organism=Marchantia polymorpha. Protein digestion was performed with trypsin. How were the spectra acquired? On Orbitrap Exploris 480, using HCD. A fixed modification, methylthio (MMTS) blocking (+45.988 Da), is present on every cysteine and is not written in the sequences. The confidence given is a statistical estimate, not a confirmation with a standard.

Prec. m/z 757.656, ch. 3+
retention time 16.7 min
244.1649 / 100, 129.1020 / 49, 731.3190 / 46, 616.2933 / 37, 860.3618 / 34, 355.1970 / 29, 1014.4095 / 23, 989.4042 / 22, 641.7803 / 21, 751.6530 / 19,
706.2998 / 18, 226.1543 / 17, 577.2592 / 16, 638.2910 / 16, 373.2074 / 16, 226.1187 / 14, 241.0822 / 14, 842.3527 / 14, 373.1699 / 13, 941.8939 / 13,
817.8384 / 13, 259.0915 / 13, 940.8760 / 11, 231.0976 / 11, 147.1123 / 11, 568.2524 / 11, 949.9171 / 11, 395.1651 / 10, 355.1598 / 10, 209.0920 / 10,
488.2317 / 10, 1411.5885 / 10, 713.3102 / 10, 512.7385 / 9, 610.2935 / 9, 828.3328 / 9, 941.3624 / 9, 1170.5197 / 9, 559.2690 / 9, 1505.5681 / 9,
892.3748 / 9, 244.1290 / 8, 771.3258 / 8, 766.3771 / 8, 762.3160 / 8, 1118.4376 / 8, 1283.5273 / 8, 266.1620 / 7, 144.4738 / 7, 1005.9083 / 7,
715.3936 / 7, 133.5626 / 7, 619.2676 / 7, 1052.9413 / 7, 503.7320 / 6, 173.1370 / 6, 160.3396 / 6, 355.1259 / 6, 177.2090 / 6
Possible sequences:
1) DKEQHKEEEEEEN(+0.98)GADEPK - 0.99
Formula: C91H139N25O43; Monoisotopic mass: 2269.9459 Da; Explained intensity: 85%; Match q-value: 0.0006; Measured neutral mass: 2269.946 Da; Order not shown by the fragments: D1-K2, Q4-H5
Peak identities: y1-H2O at 129.1020, y1 at 147.1123, b2-H2O at 226.1187, y2-H2O at 226.1543, int. EE-CO at 231.0976, int. EE-H2O at 241.0822, b2 at 244.1290, y2 at 244.1649, int. EE at 259.0915, int. HK at 266.1620, b3-H2O at 355.1598, y3-H2O at 355.1970, b3 at 373.1699, y3 at 373.2074, int. EQH at 395.1651, y4 at 488.2317, b8-H2O++ at 503.7320, b8++ at 512.7385, y5 at 559.2690, b9-H2O++ at 568.2524, b9++ at 577.2592, a5 at 610.2935, y6 at 616.2933, b5 at 638.2910, b10++ at 641.7803, b11++ at 706.2998, y7-H2O at 713.3102, y7 at 731.3190, precursor-H2O+++ at 751.6530, b12-NH3++ at 762.3160, b6 at 766.3771, b13++ at 828.3328, y8-H2O at 842.3527, y8 at 860.3618, b15++ at 892.3748, b16-H2O++ at 940.8760, b16-NH3++ at 941.3624, y9 at 989.4042, y17-NH3++ at 1005.9083, b17++ at 1014.4095, y10 at 1118.4376, b11 at 1411.5885, y13 at 1505.5681